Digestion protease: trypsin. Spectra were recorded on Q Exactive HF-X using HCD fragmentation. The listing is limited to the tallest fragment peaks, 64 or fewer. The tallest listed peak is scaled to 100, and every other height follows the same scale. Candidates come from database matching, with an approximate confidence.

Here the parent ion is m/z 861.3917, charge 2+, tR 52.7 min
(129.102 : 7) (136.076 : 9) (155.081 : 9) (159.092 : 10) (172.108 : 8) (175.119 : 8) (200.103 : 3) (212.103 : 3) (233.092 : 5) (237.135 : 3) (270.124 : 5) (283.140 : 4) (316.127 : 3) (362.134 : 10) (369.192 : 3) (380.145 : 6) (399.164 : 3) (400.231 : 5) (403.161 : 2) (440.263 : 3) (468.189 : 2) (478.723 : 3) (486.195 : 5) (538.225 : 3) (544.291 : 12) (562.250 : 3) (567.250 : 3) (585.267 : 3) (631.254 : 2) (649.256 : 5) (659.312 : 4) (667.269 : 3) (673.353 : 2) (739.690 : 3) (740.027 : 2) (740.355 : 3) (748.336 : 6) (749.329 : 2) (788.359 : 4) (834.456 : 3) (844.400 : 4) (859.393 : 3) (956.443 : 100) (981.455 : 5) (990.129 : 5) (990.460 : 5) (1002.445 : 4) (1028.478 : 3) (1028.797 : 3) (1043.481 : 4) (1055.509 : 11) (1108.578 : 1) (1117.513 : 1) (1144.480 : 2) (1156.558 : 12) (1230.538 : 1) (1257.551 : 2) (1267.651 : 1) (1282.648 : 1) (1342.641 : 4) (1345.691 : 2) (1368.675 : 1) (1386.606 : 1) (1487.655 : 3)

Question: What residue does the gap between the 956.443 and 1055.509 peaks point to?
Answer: Here the gap is 99.066, a match for valine (V) with its residue mass of 99.068.

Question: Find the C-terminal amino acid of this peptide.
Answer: R, that is, arginine.

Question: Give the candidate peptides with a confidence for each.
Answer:
1. YSEWTVPAEDGSPGAR (prob. 0.99)

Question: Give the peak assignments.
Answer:
| m/z | ion |
|---|---|
| 136.076 | Imm-Y |
| 155.081 | internal PG |
| 159.092 | Imm-W |
| 175.119 | y1+ |
| 233.092 | b2-H2O+ |
| 316.127 | internal EW |
| 362.134 | b3-H2O+ |
| 380.145 | b3+ |
| 400.231 | y4+ |
| 403.161 | internal SEW |
| 478.723 | y10++ |
| 544.291 | y6+ |
| 649.256 | b5-H2O+ |
| 659.312 | y7+ |
| 667.269 | b5+ |
| 748.336 | b6-H2O+ |
| 788.359 | y8+ |
| 859.393 | y9+ |
| 956.443 | y10+ |
| 1055.509 | y11+ |
| 1156.558 | y12+ |
| 1342.641 | y13+ |

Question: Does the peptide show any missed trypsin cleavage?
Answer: No missed cleavages.

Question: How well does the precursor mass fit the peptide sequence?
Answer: Theoretical m/z = 861.3919, thus error = -0.3 ppm.

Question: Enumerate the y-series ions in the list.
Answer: y1, y4, y6, y7, y8, y9, y10, y11, y12 and y13.